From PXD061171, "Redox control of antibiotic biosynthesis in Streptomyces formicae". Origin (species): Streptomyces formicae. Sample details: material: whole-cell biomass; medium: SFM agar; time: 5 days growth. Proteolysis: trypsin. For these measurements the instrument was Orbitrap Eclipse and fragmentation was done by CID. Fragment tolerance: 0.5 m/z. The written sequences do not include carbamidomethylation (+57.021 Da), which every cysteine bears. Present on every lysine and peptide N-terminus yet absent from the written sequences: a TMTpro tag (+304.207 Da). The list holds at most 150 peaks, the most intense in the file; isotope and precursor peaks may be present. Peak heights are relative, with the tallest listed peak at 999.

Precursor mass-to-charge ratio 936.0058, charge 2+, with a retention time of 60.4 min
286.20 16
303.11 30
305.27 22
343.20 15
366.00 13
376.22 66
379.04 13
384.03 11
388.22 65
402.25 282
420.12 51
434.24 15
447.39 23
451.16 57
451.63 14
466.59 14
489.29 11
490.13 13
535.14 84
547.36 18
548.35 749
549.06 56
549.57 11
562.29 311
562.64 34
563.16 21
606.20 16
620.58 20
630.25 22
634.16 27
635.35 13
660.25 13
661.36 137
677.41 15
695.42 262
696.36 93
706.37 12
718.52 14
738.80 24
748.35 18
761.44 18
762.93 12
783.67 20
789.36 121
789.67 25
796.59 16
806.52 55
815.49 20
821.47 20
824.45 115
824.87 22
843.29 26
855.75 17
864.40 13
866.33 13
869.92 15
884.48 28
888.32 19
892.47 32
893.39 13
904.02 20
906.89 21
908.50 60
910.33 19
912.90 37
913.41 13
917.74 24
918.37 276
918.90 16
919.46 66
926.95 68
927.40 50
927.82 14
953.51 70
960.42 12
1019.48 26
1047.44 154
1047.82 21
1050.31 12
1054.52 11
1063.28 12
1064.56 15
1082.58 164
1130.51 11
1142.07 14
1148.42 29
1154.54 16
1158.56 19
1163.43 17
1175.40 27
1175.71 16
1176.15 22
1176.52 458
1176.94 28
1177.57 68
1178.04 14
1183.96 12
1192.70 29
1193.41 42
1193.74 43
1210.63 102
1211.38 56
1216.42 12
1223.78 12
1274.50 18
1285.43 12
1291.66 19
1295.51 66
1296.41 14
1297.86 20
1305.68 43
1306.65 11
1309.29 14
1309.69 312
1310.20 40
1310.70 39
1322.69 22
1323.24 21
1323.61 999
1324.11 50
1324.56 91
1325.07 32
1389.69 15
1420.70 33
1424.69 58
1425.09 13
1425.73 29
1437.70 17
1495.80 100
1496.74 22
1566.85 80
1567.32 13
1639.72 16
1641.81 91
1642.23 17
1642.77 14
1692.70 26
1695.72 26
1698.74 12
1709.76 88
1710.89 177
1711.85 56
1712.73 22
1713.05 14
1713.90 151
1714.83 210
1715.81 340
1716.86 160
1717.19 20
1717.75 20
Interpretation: AADVQEEEFPK
Match confidence: 0.99
Share of listed intensity explained: 53% | Bonds covered: 10 of 10 | Protein's organism: Streptomyces formicae | Measured neutral mass: 1869.997 Da | Order not fixed by the main ion series: none
Assignments: 451.16: y1, 548.35: y2, 695.42: y3, 824.45: y4, 953.51: y5, 1082.58: y6, 1210.63: y7, 1309.69: y8, 1424.69: y9, 1495.80: y10, 376.22: b1, 447.39: b2, 562.29: b3, 661.36: b4, 789.36: b5, 918.37: b6, 1047.44: b7, 1176.52: b8, 1323.61: b9, 1420.70: b10, 806.52: y4-H2O, 1305.68: b9-H2O, 1019.48: a7, 926.95: parent-H2O²⁺, 696.36: y3 iso1, 1496.74: y10 iso1